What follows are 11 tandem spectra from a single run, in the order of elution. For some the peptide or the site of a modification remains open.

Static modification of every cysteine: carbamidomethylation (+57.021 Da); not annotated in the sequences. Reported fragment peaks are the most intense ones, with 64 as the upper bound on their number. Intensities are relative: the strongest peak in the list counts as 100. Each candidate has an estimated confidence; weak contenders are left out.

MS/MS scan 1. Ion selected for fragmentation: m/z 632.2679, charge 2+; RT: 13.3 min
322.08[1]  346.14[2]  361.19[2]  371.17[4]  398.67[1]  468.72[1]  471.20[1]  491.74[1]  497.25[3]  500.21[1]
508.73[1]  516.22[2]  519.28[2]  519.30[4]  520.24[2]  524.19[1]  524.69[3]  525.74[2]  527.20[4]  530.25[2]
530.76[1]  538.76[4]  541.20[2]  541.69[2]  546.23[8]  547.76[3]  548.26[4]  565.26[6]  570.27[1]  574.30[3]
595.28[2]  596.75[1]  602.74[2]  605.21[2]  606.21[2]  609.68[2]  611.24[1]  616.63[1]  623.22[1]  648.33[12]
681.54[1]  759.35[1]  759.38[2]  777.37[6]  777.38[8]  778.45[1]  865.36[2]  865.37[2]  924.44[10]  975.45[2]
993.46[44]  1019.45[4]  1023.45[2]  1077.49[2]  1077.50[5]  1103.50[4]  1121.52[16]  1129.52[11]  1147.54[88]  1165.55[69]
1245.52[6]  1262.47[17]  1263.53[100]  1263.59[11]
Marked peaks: [(519.28, "y4"), (648.33, "y5 +E"), (777.37, "y6 +E"), (924.44, "y7 +F"), (546.23, "y8(2+) +S[Phospho]"), (596.75, "y9(2+) +T"), (759.35, "y6-H2O"), (993.46, "y8-H3PO4"), (547.76, "y9-H3PO4(2+)"), (322.08, "b3-H2O"), (1019.45, "b9-H3PO4"), (1263.53, "parent")]
Sequence: ATS[Phospho]FEESERK (confidence 0.95)

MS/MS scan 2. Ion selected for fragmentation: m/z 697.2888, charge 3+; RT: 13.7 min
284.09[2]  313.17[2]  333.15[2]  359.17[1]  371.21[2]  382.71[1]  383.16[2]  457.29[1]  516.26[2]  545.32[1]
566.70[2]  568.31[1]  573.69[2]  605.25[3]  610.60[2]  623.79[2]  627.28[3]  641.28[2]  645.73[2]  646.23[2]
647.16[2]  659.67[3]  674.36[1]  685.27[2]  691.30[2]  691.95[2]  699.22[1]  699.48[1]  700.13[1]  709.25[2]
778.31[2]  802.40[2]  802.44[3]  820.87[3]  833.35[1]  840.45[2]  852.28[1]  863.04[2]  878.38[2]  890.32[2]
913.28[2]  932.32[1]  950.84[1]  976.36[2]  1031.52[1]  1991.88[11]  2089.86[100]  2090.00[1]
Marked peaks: [(457.29, "y4"), (802.40, "y7 +EES"), (623.79, "y11(2+)"), (709.25, "b12(2+)"), (313.17, "b3-H3PO4"), (913.28, "b8-H2O")]
Sequence: SRS[Phospho]TCGDSEVEEESPGKR (confidence 0.40) / S[Phospho]RSTCGDSEVEEESPGKR (confidence 0.35) / SRST[Phospho]CGDSEVEEESPGKR (confidence 0.10) / something else (confidence 0.15)

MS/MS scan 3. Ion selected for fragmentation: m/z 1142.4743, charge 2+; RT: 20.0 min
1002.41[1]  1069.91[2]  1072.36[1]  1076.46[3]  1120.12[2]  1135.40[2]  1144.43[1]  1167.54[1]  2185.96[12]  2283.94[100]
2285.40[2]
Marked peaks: [(1072.36, "b9"), (2283.94, "parent")]
Sequence: MLENTDNSS[Phospho]PSTEHSQGLEK (confidence 0.30) / MLENTDNS[Phospho]SPSTEHSQGLEK (confidence 0.10) / MLENT[Phospho]DNSSPSTEHSQGLEK (confidence 0.05) / something else (confidence 0.55)

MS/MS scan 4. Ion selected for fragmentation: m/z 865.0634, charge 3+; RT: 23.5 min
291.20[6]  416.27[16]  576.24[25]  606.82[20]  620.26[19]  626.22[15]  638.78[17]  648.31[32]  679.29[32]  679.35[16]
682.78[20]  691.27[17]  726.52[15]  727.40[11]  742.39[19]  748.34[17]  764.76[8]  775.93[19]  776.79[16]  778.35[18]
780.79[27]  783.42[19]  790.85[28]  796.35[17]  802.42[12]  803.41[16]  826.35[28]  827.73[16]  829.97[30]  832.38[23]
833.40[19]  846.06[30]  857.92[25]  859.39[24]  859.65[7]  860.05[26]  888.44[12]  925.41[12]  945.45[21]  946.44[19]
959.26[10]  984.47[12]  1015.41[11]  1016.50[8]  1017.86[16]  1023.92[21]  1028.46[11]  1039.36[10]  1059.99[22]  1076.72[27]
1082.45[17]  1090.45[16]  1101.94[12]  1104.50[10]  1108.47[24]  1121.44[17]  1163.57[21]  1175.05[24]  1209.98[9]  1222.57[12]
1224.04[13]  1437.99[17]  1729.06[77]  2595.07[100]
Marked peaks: [(888.44, "y9"), (945.45, "y10 +G"), (1016.50, "y11 +A"), (606.82, "y13(2+) +PV"), (626.22, "b5"), (1108.47, "b10"), (691.27, "b13(2+) +EGS"), (1090.45, "b22(2+)"), (1224.04, "b25(2+) +PAV"), (682.78, "b13-NH3(2+)"), (1175.05, "b25-H3PO4(2+)"), (859.39, "parent-NH3(3+)")]
Sequence: RACAS[Phospho]PSAQVEGSPVAGSDGSQPAVK (confidence 0.80) / RACASPS[Phospho]AQVEGSPVAGSDGSQPAVK (confidence 0.05) / something else (confidence 0.15)

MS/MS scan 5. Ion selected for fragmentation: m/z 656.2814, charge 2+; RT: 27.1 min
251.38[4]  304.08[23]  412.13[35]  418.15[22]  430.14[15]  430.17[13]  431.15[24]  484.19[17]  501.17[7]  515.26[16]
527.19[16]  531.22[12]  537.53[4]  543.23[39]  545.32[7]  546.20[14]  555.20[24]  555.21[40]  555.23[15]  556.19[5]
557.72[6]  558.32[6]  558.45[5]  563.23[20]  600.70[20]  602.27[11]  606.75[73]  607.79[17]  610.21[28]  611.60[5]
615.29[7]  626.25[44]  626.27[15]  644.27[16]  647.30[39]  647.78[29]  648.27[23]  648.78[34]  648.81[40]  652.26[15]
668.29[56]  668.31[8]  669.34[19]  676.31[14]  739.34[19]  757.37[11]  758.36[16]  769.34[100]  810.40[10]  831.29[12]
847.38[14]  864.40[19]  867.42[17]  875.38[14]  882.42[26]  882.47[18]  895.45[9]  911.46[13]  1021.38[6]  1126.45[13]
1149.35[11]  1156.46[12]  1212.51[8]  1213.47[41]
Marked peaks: [(418.15, "y2 +Y[Phospho]R"), (555.20, "y3 +H"), (668.29, "y4 +I"), (769.34, "y5 +T"), (882.42, "y6 +L"), (563.23, "y7(2+) +Y[Phospho]"), (1212.51, "y8 +S"), (606.75, "y8(2+)"), (430.14, "b3 +VSY[Phospho]"), (543.23, "b4 +L"), (644.27, "b5 +T"), (757.37, "b6 +I"), (864.40, "y6-H2O"), (412.13, "b3-H2O"), (626.25, "b5-H2O"), (739.34, "b6-H2O"), (647.78, "parent-NH3(2+)")]
Sequence: VSY[Phospho]LTIHY[Phospho]R (confidence 0.99)

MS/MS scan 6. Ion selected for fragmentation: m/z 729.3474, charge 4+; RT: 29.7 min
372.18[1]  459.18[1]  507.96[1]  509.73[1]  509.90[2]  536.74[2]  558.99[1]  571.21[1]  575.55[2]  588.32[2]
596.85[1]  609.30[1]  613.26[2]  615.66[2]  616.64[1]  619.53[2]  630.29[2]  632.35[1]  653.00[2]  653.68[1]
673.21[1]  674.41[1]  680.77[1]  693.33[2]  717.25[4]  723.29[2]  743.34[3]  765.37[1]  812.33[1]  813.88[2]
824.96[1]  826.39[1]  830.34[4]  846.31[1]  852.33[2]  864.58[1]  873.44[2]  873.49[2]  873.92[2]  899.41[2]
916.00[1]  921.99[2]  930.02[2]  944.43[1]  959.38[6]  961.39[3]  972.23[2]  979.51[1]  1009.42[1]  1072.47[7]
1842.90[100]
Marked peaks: [(1842.90, "y17"), (459.18, "b4"), (717.25, "b6 +EE"), (830.34, "b7 +L"), (959.38, "b8 +E"), (1072.47, "b9 +I"), (812.33, "b7-H2O")]
Sequence: EAEEEELEIPPQY[Phospho]QAGGSGIHRPVAK (confidence 0.55) / something else (confidence 0.45)

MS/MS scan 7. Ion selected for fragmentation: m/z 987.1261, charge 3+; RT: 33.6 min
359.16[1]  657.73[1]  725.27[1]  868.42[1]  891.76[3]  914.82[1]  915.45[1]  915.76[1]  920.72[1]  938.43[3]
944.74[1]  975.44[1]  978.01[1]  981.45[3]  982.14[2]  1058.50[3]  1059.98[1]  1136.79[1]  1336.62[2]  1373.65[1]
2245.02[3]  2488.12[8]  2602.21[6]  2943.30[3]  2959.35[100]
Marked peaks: [(1058.50, "y18(2+)"), (2245.02, "y19 +E"), (2488.12, "y21 +DQ"), (1336.62, "y23(2+) +AL"), (359.16, "b4"), (981.45, "parent-NH3(3+)"), (2959.35, "parent")]
Sequence: SEAALDQEQITAAY[Phospho]SVEHNQLEAHPK (confidence 0.50) / SEAALDQEQITAAYS[Phospho]VEHNQLEAHPK (confidence 0.05) / something else (confidence 0.45)

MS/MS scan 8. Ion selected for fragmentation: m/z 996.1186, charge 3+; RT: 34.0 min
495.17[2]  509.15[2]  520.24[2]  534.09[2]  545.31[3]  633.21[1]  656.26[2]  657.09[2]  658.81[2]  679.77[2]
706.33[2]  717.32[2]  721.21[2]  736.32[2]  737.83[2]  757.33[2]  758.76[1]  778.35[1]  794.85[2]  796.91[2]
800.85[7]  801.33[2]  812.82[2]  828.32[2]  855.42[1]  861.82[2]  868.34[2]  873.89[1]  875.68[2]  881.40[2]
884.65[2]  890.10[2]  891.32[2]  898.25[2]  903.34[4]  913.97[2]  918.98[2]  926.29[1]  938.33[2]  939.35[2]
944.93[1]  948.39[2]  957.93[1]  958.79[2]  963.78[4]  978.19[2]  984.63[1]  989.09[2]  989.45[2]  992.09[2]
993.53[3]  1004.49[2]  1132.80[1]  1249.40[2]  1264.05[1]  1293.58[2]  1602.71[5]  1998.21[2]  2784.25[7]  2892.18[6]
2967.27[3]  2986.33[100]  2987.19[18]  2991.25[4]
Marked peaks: [(545.31, "y4"), (778.35, "y14(2+)"), (1293.58, "y23(2+)"), (2784.25, "y25 +PT"), (658.81, "b12(2+)"), (2986.33, "parent")]
Sequence: MAPTPIPTRS[Phospho]PSDSSTAST[Phospho]PVAEQIER (confidence 0.20) / MAPTPIPTRS[Phospho]PSDSSTAS[Phospho]TPVAEQIER (confidence 0.10) / MAPT[Phospho]PIPTRSPSDSSTAST[Phospho]PVAEQIER (confidence 0.05) / something else (confidence 0.65)

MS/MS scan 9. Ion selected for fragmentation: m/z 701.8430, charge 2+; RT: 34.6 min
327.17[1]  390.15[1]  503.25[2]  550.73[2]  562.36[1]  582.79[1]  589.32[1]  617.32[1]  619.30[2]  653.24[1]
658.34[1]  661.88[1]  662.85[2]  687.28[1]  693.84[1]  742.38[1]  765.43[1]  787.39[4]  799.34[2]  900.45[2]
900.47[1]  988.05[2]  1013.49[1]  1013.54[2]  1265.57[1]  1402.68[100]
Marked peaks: [(658.34, "b5"), (787.39, "b6 +E"), (900.45, "b7 +I"), (1013.54, "b8 +L"), (1402.68, "parent")]
Sequence: RLQEMEILY[Phospho]K (confidence 0.90)

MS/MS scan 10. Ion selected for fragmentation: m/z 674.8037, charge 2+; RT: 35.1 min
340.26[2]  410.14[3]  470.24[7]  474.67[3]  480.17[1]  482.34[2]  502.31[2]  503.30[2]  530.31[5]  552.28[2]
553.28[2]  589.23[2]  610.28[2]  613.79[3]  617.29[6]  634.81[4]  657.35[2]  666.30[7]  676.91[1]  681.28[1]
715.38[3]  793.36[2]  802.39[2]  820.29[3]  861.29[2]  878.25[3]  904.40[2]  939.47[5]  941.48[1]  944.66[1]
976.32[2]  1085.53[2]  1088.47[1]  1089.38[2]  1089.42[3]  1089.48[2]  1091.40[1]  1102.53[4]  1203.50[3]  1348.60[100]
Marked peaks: [(715.38, "y5"), (939.47, "y7 +SH"), (470.24, "y7(2+)"), (1102.53, "y8 +Y"), (617.29, "y9(2+) +M"), (410.14, "b3 +DMY"), (976.32, "b7"), (1089.42, "b8 +L"), (666.30, "parent-NH3(2+)"), (1348.60, "parent")]
Sequence: DMYSHY[Phospho]VLLK (confidence 0.99)

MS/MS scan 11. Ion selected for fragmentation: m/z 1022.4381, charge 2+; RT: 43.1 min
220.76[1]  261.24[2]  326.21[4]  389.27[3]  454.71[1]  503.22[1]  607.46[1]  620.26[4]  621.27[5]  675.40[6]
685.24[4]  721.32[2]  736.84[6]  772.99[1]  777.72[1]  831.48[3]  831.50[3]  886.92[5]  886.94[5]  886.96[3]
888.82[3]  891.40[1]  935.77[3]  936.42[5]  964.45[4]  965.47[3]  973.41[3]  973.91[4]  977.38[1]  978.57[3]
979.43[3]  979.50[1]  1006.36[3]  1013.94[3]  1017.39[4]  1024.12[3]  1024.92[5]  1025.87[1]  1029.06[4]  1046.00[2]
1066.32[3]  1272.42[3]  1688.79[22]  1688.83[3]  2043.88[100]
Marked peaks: [(675.40, "y6"), (831.50, "y8 +GV"), (978.57, "y9 +F"), (1688.79, "y15"), (1066.32, "b9"), (886.92, "y16-NH3(2+)"), (1013.94, "parent-NH3(2+)"), (2043.88, "parent")]
Sequence: S[Phospho]STPPGES[Phospho]YFGVSSLQLK (confidence 0.25) / S[Phospho]STPPGESY[Phospho]FGVSSLQLK (confidence 0.10) / SST[Phospho]PPGES[Phospho]YFGVSSLQLK (confidence 0.10) / SS[Phospho]TPPGES[Phospho]YFGVSSLQLK (confidence 0.05) / something else (confidence 0.50)

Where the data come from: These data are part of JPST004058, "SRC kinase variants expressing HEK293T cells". Species of origin: Homo sapiens. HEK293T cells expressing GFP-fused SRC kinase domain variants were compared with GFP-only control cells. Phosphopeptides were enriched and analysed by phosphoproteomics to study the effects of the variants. Experimental condition: strain: HEK293T; material: cell lysate; extract: TiO2 phosphopeptide enrichment. The peptides come from proteins digested with trypsin.